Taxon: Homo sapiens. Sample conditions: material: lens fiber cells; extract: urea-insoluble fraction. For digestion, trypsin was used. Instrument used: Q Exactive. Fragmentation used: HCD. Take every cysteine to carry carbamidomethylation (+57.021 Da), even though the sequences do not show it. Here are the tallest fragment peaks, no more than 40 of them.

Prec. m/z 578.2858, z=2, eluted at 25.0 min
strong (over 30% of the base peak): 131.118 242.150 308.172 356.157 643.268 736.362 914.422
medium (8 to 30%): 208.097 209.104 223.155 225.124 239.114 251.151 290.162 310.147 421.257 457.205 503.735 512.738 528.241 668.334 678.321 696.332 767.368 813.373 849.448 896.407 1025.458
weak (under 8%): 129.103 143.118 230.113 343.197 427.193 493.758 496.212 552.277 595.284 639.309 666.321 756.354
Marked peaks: [(914.422, "y9"), (356.157, "y3"), (242.150, "b2"), (643.268, "y6"), (225.124, "b2-NH3"), (813.373, "y8"), (457.205, "y4"), (528.241, "y5"), (512.738, "y10-H2O++"), (1025.458, "y10-NH3"), (209.104, "HA internal"), (896.407, "y9-H2O"), (239.114, "TH internal"), (343.197, "b3"), (756.354, "y7"), (230.113, "QT internal")]
Potential peptides:
  IQTGLDATHAE [99%]
Modified residues: none; Backbone bonds with an ion: 7 of 10; Protein match: Alpha-crystallin A chain (CRYAA, P02489); Protein's organism: Homo sapiens; Peptide ends: one end was not made by the enzyme; Residues whose order the peaks leave open: I1-Q2, H9-E11